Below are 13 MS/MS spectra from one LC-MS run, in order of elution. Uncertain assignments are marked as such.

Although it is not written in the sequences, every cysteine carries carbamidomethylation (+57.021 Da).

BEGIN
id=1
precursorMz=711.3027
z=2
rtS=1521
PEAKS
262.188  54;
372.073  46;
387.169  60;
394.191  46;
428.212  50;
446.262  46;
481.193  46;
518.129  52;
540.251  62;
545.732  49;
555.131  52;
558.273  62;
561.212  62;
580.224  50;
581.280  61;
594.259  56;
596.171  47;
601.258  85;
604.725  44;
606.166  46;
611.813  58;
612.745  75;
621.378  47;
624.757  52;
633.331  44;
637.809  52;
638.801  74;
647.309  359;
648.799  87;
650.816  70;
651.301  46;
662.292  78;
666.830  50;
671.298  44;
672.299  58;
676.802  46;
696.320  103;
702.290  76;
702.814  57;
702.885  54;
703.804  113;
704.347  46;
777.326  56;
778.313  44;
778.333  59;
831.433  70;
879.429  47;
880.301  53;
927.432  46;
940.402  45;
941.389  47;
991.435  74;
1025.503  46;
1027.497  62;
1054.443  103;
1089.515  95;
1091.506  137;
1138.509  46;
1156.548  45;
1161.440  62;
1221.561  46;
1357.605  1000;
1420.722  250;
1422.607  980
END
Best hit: HMVNVDM[+15.9949]MM[+15.9949]GPK
Probability correct: 40%
Lower-ranked matches: HMVNVDMM[+15.9949]M[+15.9949]GPK (prob. 30%); HMVNVDM[+15.9949]M[+15.9949]MGPK (prob. 20%)
The site of the modification is ambiguous.
What each peak is under the best match:
940.402	y8
1054.443	y9
581.280	b5
696.320	b6
561.212	b9^2+
777.326	y7-CH4SO
1089.515	y10-CH4SO
1161.440	b10-NH3
702.290	precursor-H2O^2+

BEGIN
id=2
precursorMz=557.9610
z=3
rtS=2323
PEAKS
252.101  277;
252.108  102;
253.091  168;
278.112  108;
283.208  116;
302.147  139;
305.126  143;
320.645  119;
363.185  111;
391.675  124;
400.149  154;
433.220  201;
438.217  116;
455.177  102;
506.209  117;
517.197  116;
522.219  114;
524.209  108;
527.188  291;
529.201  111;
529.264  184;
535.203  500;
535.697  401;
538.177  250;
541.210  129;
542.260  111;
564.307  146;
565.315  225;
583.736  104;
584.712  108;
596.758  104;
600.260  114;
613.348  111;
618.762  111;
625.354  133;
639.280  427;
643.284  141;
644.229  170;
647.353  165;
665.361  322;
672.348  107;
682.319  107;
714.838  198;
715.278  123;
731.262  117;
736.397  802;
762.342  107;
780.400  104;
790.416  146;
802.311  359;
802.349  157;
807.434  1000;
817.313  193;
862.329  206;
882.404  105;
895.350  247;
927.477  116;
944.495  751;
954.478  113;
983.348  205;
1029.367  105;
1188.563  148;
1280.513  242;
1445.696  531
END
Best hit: LLKEDEHAATFLER
Probability correct: 99%
Lower-ranked matches: none found
Formula: C74H118N20O24 | Bond coverage: 7 of 13
What each peak is:
564.307	y4
665.361	y5
736.397	y6
807.434	y7
944.495	y8
1188.563	y10
1445.696	y12
433.220	b7^2+
647.353	y5-H2O
790.416	y7-NH3
927.477	y8-NH3
714.838	y12-NH3^2+

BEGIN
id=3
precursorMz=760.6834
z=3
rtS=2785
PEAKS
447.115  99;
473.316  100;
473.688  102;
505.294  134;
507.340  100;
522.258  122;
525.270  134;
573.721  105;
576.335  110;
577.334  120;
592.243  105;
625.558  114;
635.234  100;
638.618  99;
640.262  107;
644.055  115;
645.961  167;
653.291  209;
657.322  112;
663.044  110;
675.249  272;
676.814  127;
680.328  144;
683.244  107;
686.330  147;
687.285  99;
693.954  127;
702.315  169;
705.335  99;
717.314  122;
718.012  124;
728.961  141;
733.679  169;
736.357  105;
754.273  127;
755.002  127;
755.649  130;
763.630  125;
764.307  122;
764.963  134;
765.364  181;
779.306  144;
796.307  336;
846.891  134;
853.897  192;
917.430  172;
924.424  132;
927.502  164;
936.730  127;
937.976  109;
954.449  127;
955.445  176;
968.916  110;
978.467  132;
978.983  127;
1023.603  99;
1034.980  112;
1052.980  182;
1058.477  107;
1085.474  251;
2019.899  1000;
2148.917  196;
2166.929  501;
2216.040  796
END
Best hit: IM[+15.9949]DAQM[+15.9949]SHNCEIEIAGLTSK
Probability correct: 90%
Lower-ranked matches: none found
Formula: C92H154N26O35S3 | Bond coverage: 9 of 19
What each peak is:
505.294	y5
576.335	y6
736.357	y13^2+
917.430	y16^2+
2019.899	y18
2166.929	y19
473.688	b8^2+
675.249	b11^2+
796.307	b13^2+
2148.917	y19-H2O
755.002	precursor-NH3^3+

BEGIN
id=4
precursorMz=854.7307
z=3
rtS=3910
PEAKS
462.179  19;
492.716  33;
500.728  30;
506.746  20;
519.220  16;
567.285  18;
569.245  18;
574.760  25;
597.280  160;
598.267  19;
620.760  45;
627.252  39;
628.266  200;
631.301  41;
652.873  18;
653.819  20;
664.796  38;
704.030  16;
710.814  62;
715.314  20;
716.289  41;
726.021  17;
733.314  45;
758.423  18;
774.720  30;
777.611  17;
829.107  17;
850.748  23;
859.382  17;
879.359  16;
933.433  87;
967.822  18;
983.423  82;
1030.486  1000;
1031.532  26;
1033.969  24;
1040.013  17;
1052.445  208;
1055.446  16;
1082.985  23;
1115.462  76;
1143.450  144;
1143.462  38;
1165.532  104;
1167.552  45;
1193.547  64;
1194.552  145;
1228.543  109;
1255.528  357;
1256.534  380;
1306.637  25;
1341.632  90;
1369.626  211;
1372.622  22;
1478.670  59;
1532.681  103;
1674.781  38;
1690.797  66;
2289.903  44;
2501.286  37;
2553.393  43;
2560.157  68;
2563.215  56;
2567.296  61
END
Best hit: IHCTDINECLLYPSICEEPAK
Probability correct: 90%
Lower-ranked matches: none found
Formula: C109H172N28O37S3 | Bond coverage: 8 of 20
What each peak is:
733.314	y6
933.433	y8
1030.486	y9
1193.547	y10
597.280	y10^2+
1306.637	y11
653.819	y11^2+
627.252	b5
983.423	b8
1143.450	b9
1256.534	b10
1369.626	b11
1532.681	b12
715.314	y6-H2O
716.289	y6-NH3
506.746	y9-H2O^2+
1115.462	a9
1228.543	a10
1341.632	a11

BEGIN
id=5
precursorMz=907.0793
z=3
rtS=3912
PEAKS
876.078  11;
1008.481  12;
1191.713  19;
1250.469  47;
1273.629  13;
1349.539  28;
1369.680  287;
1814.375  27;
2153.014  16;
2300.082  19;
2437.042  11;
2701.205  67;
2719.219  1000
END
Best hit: CCVFHSDALCVPPDFTKPGVCPR
Probability correct: 90%
Lower-ranked matches: none found
Formula: C117H179N33O34S4 | Bond coverage: 6 of 22
What each peak is:
1273.629	y11
1008.481	y18^2+
2153.014	y19
2300.082	y20
1250.469	b10
1349.539	b11
2719.219	precursor

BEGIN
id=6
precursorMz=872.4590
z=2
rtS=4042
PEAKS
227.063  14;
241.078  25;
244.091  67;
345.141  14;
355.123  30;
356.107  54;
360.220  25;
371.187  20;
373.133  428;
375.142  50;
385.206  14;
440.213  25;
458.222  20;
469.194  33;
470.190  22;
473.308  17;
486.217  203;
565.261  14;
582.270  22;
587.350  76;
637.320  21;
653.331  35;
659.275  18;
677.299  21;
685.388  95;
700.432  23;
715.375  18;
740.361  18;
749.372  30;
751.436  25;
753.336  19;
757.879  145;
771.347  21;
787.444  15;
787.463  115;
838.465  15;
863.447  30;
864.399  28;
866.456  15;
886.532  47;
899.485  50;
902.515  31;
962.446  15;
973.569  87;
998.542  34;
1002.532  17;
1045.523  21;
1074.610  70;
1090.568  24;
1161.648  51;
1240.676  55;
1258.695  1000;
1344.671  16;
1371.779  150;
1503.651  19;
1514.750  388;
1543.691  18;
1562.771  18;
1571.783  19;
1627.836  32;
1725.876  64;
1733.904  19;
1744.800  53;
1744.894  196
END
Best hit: DQELPSTSVSLNLVNK
Probability correct: 99%
Lower-ranked matches: none found
Formula: C74H126N20O28 | Bond coverage: 12 of 15
What each peak is:
360.220	y3
473.308	y4
587.350	y5
700.432	y6
787.463	y7
886.532	y8
973.569	y9
1074.610	y10
1161.648	y11
1258.695	y12
1371.779	y13
244.091	b2
373.133	b3
486.217	b4
771.347	b7
1240.676	y12-H2O
227.063	b2-NH3
355.123	b3-H2O
356.107	b3-NH3
469.194	b4-NH3
565.261	b5-H2O
753.336	b7-H2O
345.141	a3
458.222	a4
863.447	precursor-H2O^2+

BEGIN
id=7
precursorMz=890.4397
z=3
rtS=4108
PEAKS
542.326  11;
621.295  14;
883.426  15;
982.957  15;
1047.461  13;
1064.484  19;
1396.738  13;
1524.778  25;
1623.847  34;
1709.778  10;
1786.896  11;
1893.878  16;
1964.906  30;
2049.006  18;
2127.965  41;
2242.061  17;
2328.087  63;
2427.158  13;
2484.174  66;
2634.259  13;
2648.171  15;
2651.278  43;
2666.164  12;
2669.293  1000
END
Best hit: GKGVSLYAPSHGLQEVYFDSNSWK
Probability correct: 90%
Lower-ranked matches: none found
Formula: C122H177N31O37 | Bond coverage: 11 of 23
What each peak is:
621.295	y5
1709.778	y14
1893.878	y16
1964.906	y17
982.957	y17^2+
2127.965	y18
1064.484	y18^2+
2328.087	y20
2427.158	y21
2484.174	y22
542.326	b6
1524.778	b15
1623.847	b16
1786.896	b17
2049.006	b19
2669.293	precursor

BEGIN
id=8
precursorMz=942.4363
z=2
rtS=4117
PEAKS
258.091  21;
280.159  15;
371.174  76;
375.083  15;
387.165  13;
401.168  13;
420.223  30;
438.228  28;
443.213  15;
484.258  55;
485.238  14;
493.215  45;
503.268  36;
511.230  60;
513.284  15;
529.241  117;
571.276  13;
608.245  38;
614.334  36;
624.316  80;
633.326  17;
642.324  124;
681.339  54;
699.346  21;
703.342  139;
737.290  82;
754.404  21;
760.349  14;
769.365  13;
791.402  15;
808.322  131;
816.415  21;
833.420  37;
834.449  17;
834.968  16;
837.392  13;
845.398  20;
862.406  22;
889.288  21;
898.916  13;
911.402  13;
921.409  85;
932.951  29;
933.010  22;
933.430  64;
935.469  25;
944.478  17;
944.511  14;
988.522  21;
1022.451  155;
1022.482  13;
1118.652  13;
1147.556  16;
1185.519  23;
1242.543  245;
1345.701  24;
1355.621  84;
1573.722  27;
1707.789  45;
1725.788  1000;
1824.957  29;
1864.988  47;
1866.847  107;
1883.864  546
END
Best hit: SAPCLLGYTLAEDGTCR
Probability correct: 99%
Lower-ranked matches: none found
Formula: C78H126N22O28S2 | Bond coverage: 11 of 16
What each peak is:
493.215	y4
608.245	y5
737.290	y6
808.322	y7
921.409	y8
1022.451	y9
1185.519	y10
1242.543	y11
1355.621	y12
1725.788	y15
898.916	y16^2+
529.241	b5
642.324	b6
699.346	b7
862.406	b8
1707.789	y15-H2O
511.230	b5-H2O
624.316	b6-H2O
681.339	b7-H2O
614.334	a6
933.430	precursor-H2O^2+
1883.864	precursor
258.091	int. PC
371.174	int. PCL
484.258	int. PCLL

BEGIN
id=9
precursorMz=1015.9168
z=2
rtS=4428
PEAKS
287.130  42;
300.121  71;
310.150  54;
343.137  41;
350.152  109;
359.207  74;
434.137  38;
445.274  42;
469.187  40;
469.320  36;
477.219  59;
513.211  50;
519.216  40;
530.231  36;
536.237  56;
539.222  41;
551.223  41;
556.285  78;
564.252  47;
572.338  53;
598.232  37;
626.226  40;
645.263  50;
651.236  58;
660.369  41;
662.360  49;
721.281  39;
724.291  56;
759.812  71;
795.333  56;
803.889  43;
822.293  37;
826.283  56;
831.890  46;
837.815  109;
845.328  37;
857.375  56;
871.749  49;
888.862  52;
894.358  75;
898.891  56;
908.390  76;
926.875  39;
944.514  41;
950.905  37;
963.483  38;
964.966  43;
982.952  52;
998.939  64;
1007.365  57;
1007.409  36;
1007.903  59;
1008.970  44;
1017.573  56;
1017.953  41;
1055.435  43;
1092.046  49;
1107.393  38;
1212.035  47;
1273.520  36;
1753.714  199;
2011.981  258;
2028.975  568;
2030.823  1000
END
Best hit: MFAYMNSYDLACSMGGGR
Probability correct: 90%
Lower-ranked matches: none found
Formula: C85H127N23O27S4 | Bond coverage: 9 of 17
What each peak is:
477.219	y5
564.252	y6
724.291	y7
795.333	y8
908.390	y9
1273.520	y12
759.812	y14^2+
350.152	b3
513.211	b4
845.328	b7
1007.409	precursor-NH3^2+
2030.823	precursor
1007.903	precursor-NH3^2+ M+1

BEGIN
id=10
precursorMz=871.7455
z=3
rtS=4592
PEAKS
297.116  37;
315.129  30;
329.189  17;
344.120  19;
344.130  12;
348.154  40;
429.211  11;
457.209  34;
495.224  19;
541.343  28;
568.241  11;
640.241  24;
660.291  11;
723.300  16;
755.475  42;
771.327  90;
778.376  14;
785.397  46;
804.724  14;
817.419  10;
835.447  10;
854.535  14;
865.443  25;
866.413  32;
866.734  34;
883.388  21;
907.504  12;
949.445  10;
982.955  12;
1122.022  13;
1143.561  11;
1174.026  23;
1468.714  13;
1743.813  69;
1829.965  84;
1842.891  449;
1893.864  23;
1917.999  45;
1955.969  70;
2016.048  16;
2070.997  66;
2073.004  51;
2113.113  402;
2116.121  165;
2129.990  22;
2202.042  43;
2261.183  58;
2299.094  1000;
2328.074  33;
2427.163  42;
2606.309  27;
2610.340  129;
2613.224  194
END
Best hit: EGQPMDIPCNMEGHYVTIVLPGR
Probability correct: 90%
Lower-ranked matches: none found
Formula: C112H177N31O35S3 | Bond coverage: 10 of 22
What each peak is:
329.189	y3
541.343	y5
755.475	y7
854.535	y8
1842.891	y16
1955.969	y17
2070.997	y18
2202.042	y19
2299.094	y20
2427.163	y21
315.129	b3
771.327	b7
297.116	b3-H2O
640.241	b6-H2O
2613.224	precursor
457.209	int. PMDI

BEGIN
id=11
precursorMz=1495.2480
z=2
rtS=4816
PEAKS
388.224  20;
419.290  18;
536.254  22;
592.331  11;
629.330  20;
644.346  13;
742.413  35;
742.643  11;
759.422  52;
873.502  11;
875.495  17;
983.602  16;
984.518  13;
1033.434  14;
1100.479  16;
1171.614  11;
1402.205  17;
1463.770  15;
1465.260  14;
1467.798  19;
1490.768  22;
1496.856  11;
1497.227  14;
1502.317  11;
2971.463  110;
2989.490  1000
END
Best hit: SVSM[+15.9949]IILLTDGMPNSGVSSTPQIQENVR
Probability correct: 60%
Lower-ranked matches: none found
What each peak is:
388.224	y3
1171.614	y10
1402.205	y26^2+
873.502	b8
629.330	b6-H2O
742.413	b7-H2O
2989.490	precursor

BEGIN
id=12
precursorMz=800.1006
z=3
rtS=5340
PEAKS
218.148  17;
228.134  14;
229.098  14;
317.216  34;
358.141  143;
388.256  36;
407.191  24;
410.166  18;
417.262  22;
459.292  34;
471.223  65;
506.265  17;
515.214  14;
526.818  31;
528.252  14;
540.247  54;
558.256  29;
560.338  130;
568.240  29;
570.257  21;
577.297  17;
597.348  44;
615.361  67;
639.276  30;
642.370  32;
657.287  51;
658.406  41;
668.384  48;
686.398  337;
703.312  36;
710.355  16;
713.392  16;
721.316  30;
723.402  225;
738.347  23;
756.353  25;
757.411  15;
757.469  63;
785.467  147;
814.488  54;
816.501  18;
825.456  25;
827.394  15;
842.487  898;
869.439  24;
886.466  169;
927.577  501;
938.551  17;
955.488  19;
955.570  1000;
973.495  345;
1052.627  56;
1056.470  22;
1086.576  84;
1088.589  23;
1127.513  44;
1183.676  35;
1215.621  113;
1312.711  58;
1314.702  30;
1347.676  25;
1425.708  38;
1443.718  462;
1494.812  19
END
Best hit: RIFPTAVGLPMELSYYTAAVAK
Probability correct: 99%
Lower-ranked matches: none found
Formula: C112H176N26O30S | Bond coverage: 17 of 21
What each peak is:
218.148	y2
317.216	y3
388.256	y4
459.292	y5
560.338	y6
723.402	y7
886.466	y8
973.495	y9
1086.576	y10
1215.621	y11
1443.718	y13
417.262	b3
615.361	b5
686.398	b6
785.467	b7
842.487	b8
955.570	b9
1052.627	b10
526.818	b10^2+
1183.676	b11
1312.711	b12
713.392	b13^2+
869.439	y8-NH3
955.488	y9-H2O
1425.708	y13-H2O
597.348	b5-H2O
668.384	b6-H2O
825.456	b8-NH3
938.551	b9-NH3
1494.812	b14-H2O
658.406	a6
757.469	a7
814.488	a8
927.577	a9
228.134	int. AVG
358.141	int. PME
407.191	int. YTAA
471.223	int. LPME
515.214	int. SYYT
558.256	int. PMELS

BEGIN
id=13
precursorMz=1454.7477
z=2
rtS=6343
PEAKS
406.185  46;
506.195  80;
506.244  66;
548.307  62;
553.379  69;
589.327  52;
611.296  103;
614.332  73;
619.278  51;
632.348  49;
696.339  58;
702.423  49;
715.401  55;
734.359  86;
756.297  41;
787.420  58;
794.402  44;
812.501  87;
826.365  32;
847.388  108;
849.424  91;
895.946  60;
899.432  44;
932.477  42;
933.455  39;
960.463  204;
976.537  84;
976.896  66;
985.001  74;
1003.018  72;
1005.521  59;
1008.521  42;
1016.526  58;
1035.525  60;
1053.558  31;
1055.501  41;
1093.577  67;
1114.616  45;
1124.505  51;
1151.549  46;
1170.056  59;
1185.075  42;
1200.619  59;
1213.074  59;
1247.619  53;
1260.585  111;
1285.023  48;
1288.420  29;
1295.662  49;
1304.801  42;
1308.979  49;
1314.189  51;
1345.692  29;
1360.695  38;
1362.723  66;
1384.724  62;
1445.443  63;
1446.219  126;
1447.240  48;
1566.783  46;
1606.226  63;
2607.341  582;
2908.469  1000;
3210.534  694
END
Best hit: DATMSILDIGLLTGFIVDTDDLNQLSK
Probability correct: 90%
Lower-ranked matches: none found
Formula: C127H210N30O45S | Bond coverage: 9 of 26
What each peak is:
589.327	y5
702.423	y6
932.477	y8
1247.619	y11
1360.695	y12
506.195	b5
619.278	b6
847.388	b8
960.463	b9
1446.219	precursor-NH3^2+

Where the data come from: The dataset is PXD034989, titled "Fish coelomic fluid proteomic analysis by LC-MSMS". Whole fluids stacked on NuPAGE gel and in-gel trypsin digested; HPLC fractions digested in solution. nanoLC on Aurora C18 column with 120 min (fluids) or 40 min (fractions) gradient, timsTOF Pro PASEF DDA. The proteins were cleaved with trypsin. The data come from timsTOF Pro.